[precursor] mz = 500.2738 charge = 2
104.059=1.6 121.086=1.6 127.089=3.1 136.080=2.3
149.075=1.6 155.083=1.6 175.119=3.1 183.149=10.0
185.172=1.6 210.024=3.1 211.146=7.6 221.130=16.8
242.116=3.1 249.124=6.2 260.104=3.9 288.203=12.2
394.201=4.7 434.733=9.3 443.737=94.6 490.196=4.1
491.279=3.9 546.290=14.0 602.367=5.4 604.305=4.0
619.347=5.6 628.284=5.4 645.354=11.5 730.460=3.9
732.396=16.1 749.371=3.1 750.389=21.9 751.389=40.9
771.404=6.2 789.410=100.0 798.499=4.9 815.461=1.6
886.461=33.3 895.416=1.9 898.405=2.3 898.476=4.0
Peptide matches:
* LPGSVEELR 90%
Theoretical neutral mass: 998.5397 Da | Bond coverage: 7 of 8 | Precursor neutral mass: 998.533 Da | Order taken from the database: none
Peaks accounted for: y7 789.410; y8^2+ 443.737; y8 886.461; y6 732.396; y4 546.290; y2 288.203; y5 645.354; a2 183.149; y8-H2O^2+ 434.733; b2 211.146; y7-H2O 771.404; prec-H2O^2+ 491.279; y1 175.119; internal-PGS 242.116; internal-PG 155.083

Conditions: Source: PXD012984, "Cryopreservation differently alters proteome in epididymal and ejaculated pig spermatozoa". The sample analysed here came from Sus scrofa domesticus. Conditions of this sample: material: spermatozoa. Cleavage enzyme: trypsin. Acquisition was done on TripleTOF 5600.